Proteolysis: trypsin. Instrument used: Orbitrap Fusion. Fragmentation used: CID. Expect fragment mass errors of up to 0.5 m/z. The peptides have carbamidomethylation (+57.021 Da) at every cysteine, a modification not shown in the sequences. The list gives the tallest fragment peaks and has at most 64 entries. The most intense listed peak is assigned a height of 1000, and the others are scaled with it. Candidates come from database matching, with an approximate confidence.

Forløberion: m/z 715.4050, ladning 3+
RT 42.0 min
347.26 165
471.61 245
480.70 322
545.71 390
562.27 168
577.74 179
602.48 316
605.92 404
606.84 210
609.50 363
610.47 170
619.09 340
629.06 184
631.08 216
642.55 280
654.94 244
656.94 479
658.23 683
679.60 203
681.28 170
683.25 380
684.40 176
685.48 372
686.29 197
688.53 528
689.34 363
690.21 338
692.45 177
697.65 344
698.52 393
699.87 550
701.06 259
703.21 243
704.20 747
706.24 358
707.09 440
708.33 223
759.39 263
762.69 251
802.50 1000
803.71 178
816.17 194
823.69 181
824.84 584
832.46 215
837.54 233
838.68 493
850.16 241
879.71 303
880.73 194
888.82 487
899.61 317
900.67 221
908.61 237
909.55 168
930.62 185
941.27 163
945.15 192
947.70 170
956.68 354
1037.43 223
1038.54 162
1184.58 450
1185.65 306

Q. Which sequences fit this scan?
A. PGTIKPHTKFEAEVYVLSK
Estimated confidence: 0.99

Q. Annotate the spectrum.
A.
y3: 347.26
b9^2+: 480.70
y5: 609.50
y5 13C: 610.47
b11^2+: 619.09
y11^2+: 656.94
y18^3+: 683.25
b14-18^2+: 759.39
y14^2+: 824.84
b8: 832.46
y7: 837.54
b15^2+: 850.16
y15^2+: 888.82
b16^2+: 899.61
y8: 908.61
y8 13C: 909.55
y16^2+: 945.15
y9: 1037.43
y9 13C: 1038.54
y10: 1184.58
y10 13C: 1185.65

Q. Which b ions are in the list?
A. b8, b9, b11, b15 and b16.